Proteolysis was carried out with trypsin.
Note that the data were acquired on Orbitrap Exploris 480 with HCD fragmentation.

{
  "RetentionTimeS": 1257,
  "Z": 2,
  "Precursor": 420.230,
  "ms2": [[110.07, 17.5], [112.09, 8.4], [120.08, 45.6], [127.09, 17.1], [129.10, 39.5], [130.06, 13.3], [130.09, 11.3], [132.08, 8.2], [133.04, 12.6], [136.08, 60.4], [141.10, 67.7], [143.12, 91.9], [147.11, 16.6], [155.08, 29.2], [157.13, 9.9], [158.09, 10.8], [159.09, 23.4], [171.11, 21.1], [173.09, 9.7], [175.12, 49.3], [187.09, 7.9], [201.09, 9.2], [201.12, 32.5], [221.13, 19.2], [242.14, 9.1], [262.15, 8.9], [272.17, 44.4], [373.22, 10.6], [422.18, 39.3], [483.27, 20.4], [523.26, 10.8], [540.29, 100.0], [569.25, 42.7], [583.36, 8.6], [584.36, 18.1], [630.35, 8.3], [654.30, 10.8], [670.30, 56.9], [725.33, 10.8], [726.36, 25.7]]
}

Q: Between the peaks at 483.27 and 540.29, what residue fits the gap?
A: For a gap of 57.02, the match is glycine (G), with residue mass 57.02.

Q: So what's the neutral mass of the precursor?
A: Take the m/z, subtract 1.00728, multiply what remains by 2, and you get 838.445 Da.

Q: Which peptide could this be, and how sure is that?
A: IWGPGPGR (95%)

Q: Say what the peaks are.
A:
- y6, 540.29
- y1, 175.12
- a2, 272.17
- y7, 726.36
- W immonium, 159.09
- y5, 483.27
- y1-NH3, 158.09
- y6-NH3, 523.26
- y5++, 242.14
- R-NH3 immonium, 112.09

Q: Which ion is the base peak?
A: The identity of the m/z 540.29 peak is y6: the last 6 residues (GPGPGR), charge 1+.

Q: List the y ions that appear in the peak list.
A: y1, y5, y6 and y7.

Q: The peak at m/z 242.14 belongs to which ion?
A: The peak at m/z 242.14 is y5++: the last 5 residues (PGPGR), charge 2+.